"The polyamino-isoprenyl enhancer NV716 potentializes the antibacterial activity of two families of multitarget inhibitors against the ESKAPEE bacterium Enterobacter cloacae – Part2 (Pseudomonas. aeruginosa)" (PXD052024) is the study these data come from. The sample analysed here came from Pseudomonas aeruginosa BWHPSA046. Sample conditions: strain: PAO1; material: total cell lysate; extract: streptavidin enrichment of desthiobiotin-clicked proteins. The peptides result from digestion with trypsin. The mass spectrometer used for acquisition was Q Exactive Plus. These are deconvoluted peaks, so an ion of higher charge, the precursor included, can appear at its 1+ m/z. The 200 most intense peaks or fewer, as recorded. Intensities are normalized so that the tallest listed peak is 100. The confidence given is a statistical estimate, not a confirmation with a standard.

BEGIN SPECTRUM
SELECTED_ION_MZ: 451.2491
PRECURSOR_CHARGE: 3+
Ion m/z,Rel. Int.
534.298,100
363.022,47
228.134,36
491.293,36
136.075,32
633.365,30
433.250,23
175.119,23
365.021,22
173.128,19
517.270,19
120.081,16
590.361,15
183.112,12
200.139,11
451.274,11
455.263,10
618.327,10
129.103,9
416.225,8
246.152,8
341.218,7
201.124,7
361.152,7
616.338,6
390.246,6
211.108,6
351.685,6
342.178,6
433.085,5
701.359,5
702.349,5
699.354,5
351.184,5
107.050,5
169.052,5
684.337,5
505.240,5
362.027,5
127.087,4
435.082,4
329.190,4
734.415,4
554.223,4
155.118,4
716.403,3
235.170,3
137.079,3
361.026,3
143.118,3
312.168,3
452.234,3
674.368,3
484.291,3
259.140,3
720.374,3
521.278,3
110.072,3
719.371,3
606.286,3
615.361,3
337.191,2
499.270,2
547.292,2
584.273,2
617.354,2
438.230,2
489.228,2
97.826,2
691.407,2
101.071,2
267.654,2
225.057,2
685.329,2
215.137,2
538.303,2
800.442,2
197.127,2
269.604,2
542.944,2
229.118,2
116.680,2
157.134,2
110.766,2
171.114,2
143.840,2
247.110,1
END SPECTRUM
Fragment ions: y1 +R (175.119), y3 +SK(+43.01) (433.250), y4 +T (534.298), y4++ (267.654), y5 +V (633.365), y6 +T (734.415), b2 +LN (228.134), b3 +L (341.218), b4 +N (455.263), b5 +Y (618.327), b6 +T (719.371), y2-NH3 (329.190), y3-NH3 (416.225), y4-NH3 (517.270), y4-NH3++ (259.140), y5-H2O (615.361), y5-NH3 (616.338), y6-H2O (716.403), b2-NH3 (211.108), b4-NH3 (438.230), b6-H2O (701.359), b6-NH3 (702.349), a2 (200.139), internal TV-CO (173.128), internal TV-H2O (183.112), internal TV (201.124), internal NLN (342.178), internal NLNY (505.240), immonium Y (136.075), immonium Y iso1 (137.079)
Rank 1: LNLNYTVTSK(+43.01)R, 90%
Mods: carbamylation on K10; Formula: C58H98N18O19; Calculated monoisotopic mass: 1350.7256 Da; Precursor error: -0.1 ppm; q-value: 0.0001; Protein: Glutamine--tRNA ligase (glnS, Q9I2U8); Protein's organism: Pseudomonas aeruginosa; Measured neutral mass: 1350.725 Da